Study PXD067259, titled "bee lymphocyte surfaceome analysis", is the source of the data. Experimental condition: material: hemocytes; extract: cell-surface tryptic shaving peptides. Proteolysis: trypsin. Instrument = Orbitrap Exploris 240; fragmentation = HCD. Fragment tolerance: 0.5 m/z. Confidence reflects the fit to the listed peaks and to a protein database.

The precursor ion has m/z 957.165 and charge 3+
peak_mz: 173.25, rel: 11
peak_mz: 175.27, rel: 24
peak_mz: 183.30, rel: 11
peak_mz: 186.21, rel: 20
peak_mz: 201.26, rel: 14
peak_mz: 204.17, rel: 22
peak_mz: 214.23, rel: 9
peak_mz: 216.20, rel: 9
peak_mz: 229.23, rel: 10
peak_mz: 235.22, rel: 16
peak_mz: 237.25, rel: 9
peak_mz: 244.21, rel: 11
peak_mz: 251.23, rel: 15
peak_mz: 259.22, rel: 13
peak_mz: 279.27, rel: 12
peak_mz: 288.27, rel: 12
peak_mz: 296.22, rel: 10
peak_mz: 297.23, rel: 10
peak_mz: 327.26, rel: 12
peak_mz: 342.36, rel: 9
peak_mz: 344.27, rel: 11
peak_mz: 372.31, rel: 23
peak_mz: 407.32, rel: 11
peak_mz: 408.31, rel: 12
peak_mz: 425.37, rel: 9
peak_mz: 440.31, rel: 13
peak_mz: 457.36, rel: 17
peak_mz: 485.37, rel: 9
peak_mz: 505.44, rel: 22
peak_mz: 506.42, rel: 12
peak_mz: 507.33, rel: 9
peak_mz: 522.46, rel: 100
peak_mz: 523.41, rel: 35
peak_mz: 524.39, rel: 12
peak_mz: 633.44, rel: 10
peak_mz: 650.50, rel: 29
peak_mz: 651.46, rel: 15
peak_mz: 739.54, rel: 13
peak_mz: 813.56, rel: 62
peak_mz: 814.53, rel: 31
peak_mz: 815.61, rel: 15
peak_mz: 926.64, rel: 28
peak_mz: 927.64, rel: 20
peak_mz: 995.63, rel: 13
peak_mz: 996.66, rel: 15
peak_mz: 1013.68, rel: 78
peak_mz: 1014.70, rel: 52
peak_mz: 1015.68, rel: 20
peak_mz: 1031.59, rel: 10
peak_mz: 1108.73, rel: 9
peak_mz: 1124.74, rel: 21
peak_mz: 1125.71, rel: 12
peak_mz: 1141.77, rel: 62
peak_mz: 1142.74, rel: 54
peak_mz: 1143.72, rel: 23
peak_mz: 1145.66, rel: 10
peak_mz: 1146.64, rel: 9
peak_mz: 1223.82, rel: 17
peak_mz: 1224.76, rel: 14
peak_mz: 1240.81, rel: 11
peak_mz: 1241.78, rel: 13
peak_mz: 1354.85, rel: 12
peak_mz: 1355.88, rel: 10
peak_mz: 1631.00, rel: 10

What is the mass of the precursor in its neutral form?
By the relation M = (m/z − 1.00728) × 3, M is 2868.473 Da.

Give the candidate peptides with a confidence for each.
LSNGLGPIKDIDYENVQSLYQPHLR
Estimated confidence: 0.99
Also possible: none

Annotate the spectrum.
y1 175.27
y2 288.27
y3 425.37
y4 522.46
y5 650.50
y6 813.56
y7 926.64
y8 1013.68
y9 1141.77
y10 1240.81
y11 1354.85
b2 201.26
b4 372.31
b5 485.37
b11 1108.73
y3-NH3 408.31
y4-NH3 505.44
y5-NH3 633.44
y8-NH3 996.66
y9-NH3 1124.74
b2-H2O 183.30
b3-H2O 297.23
a2 173.25
a4 344.27
a5 457.36
y6++ or y3-H2O 407.32
b10 or y16++ 995.63
y4 iso1 523.41
y5 iso1 651.46
y6 iso1 814.53
y7 iso1 927.64
y8 iso1 1014.70
y9-NH3 iso1 1125.71
y9 iso1 1142.74
y11 iso1 1355.88

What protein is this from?
Hexamerin 110 (Hex110, A0A7M6UMR7), residues 292 to 316.